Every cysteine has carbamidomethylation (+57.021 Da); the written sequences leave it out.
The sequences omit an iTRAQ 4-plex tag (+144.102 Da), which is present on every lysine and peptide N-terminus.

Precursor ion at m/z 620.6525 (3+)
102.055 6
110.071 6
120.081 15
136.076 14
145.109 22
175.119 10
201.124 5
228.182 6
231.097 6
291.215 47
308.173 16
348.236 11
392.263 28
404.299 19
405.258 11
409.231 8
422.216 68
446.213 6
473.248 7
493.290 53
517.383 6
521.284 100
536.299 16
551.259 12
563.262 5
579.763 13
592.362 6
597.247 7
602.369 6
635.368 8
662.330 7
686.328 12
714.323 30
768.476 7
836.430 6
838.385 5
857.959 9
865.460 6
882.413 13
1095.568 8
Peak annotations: 102.055 is imm(E); 136.076 is imm(Y); 145.109 is intact tag; 291.215 is y1; 308.173 is b1; 405.258 is y2; 536.299 is y3; 551.259 is b4; 635.368 is y4; 686.328 is a5; 714.323 is b5; 865.460 is y6; 882.413 is b7
Proposed sequence: YEGGYPALTEVMNK
Confidence: 0.99
Other possibilities: none
Theoretical neutral mass: 1858.9379 Da | Mass error: -1.2 ppm | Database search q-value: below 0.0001 | Protein match: Protein NipSnap homolog 2 (Nipsnap2, O55126) | Protein positions: 125-138 | Residues the ladder does not order: E2-G4, P6-A7, T9-E10

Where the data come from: Sampled organism(s): Mus musculus. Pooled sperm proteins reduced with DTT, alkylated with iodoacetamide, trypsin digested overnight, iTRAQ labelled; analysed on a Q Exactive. Sample conditions: material: sperm; itraq mix: Cmtm4 knockout and wild type. The digesting enzyme was trypsin. Source instrument: Q Exactive.